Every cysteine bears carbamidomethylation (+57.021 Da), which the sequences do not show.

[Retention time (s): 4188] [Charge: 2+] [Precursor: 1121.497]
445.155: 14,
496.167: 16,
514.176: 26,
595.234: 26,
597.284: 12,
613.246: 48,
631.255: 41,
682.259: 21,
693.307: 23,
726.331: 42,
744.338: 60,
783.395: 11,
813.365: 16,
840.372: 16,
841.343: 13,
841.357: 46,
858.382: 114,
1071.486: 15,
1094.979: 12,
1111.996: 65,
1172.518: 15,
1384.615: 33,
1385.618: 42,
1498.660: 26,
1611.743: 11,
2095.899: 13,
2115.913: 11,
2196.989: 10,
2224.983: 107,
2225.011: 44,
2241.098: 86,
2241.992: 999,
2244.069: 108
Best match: EGEESVLNPDTQCGEGFFVK
Match confidence: 90%
Other contenders: none in contention
PTMs: only the fixed ones; Formula: C96H144N24O36S; Backbone bonds with an ion: 7 of 19
Ion assignments:
445.155 b4
514.176 b5-H2O
613.246 b6-H2O
631.255 b6
726.331 b7-H2O
744.338 b7
783.395 y7
840.372 b8-H2O
841.357 b8-NH3
858.382 b8
1071.486 y9
1384.615 y12
1385.618 y12 13C
1498.660 y13
1611.743 y14
2095.899 b19
2241.992 prec

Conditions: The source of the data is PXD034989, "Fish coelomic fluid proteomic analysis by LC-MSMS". Peptides were generated by digestion with trypsin. The instrument was timsTOF Pro.